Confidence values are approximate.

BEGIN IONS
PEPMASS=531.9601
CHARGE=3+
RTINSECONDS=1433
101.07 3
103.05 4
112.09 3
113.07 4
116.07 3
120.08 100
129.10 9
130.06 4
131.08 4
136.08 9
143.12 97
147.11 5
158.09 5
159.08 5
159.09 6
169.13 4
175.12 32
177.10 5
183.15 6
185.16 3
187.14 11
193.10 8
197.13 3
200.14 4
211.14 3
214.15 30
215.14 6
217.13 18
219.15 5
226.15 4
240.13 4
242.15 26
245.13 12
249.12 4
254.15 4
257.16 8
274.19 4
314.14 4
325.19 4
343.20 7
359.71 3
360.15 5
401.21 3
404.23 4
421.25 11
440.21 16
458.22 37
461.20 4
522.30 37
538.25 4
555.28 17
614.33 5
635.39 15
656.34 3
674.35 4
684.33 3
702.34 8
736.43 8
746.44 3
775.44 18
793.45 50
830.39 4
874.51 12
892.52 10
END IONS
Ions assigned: 175.12 = y1 | 274.19 = y2 | 421.25 = y3 | 522.30 = y4 | 635.39 = y5 | 736.43 = y6 | 793.45 = y7 | 892.52 = y8 | 242.15 = b2 | 343.20 = b3 | 458.22 = b4 | 555.28 = b5 | 702.34 = b6 | 158.09 = y1-NH3 | 257.16 = y2-NH3 | 404.23 = y3-NH3 | 359.71 = y6-H2O++ | 775.44 = y7-H2O | 874.51 = y8-H2O | 325.19 = b3-H2O | 440.21 = b4-H2O | 684.33 = b6-H2O | 143.12 = a1 | 214.15 = a2 | 674.35 = a6 | 131.08 = internal-GT-CO | 159.08 = internal-GT | 187.14 = internal-TL-CO | 197.13 = internal-TL-H2O | 215.14 = internal-TL | 217.13 = internal-PF-CO | 245.13 = internal-PF | 249.12 = internal-TF | 314.14 = internal-TDP | 360.15 = internal-DPF | 401.21 = internal-PFVG | 461.20 = internal-TDPF | 112.09 = imm(R-NH3) | 120.08 = imm(F)
Possible peptides:
1. [Carbamidomethyl]-IATDPFVGTLTFVR - 75%

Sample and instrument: Protease for the digest: trypsin. Fragment spectra were generated by HCD and measured on Q Exactive HF.